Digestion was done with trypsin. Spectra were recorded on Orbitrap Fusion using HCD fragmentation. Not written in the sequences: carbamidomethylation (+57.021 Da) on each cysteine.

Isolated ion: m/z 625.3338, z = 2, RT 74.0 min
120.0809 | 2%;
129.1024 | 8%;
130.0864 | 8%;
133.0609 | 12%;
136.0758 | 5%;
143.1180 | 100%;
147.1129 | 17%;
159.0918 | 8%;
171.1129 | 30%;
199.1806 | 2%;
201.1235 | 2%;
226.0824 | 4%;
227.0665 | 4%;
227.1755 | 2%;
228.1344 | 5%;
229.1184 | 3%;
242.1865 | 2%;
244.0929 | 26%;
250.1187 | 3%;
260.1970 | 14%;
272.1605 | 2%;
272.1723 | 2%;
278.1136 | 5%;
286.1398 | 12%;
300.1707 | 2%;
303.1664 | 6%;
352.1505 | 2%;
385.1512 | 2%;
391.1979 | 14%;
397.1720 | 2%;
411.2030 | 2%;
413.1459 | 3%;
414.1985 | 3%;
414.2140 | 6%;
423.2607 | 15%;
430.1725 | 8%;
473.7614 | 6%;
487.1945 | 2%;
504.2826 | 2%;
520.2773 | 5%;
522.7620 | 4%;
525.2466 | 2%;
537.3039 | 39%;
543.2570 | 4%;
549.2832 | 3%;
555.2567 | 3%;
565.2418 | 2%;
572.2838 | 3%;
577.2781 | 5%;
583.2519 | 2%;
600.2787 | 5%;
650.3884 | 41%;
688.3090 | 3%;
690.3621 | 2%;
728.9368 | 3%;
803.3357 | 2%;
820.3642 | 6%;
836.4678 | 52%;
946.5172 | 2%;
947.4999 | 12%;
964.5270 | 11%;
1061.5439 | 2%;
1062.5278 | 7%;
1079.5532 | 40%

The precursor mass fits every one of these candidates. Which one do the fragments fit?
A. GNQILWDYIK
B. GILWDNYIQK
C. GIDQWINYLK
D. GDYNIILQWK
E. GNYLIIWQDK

The answer is C, GIDQWINYLK. Matched fragment ions of the b and y series: 3 for A, 3 for B, 12 for C, 1 for D and 1 for E.

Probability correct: 99%
Peaks accounted for:
a2	143.12
y6	836.47
y5	650.39
y8	1079.55
y4	537.30
b2	171.11
int(DQ)	244.09
y1	147.11
y3	423.26
int(INY)	391.20
y2	260.20
y7-NH3	947.50
b3	286.14
y7	964.53
int(DQW)	430.17
y1-H2O	129.10
y1-NH3	130.09
imm. W	159.09
y8-NH3	1062.53
int(WIN)	414.21
b5	600.28
int(IN)	228.13
y4-NH3	520.28
int(NY)	278.11
int(WINY)	577.28
imm. Y	136.08
int(IDQW)	543.26
int(NY-CO)	250.12
b4	414.20
a5	572.28
int(ID)	229.12
b4-NH3	397.17
int(WI)	300.17
y8-H2O	1061.54
b5-NH3	583.25
int(INYL)	504.28
int(ID-CO)	201.12
y2-H2O	242.19